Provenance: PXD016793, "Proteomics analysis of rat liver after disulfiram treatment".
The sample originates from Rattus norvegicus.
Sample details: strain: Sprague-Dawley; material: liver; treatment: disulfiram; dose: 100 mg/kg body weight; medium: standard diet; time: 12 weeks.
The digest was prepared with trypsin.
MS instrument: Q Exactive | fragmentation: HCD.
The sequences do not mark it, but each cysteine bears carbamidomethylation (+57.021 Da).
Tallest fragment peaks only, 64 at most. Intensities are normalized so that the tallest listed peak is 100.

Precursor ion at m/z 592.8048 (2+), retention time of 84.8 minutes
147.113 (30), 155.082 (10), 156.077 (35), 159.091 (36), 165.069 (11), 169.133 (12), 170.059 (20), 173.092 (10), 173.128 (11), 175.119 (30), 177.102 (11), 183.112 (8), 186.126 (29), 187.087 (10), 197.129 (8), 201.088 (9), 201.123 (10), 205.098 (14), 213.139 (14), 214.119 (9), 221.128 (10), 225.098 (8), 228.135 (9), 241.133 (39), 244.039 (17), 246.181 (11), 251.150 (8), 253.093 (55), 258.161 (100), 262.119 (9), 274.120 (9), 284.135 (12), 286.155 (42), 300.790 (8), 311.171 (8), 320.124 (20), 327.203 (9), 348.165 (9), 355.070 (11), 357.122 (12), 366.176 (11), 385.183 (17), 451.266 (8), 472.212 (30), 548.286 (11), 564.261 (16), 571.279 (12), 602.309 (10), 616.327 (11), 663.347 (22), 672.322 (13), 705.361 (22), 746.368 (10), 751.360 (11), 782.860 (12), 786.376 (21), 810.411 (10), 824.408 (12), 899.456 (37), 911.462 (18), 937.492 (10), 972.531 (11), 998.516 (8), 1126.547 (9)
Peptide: WVLNTVSTGAH
Confidence: 99%
Chemical formula: C53H81N15O16 | Monoisotopic mass: 1183.5986 Da | Error: -3.0 ppm | Backbone bonds with an ion: 9 of 10 | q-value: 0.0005 | From protein: Glucokinase regulatory protein (Gckr, Q07071) | Position in protein: 484-494 | Taxon: Rattus norvegicus | Termini: one end was not made by the enzyme
Marked peaks:
m/z 156.077: y1
m/z 159.091: immonium W
m/z 258.161: a2
m/z 284.135: y3
m/z 286.155: b2
m/z 327.203: int(VLN)
m/z 385.183: y4
m/z 472.212: y5
m/z 571.279: y6
m/z 672.322: y7
m/z 786.376: y8
m/z 899.456: y9
m/z 998.516: y10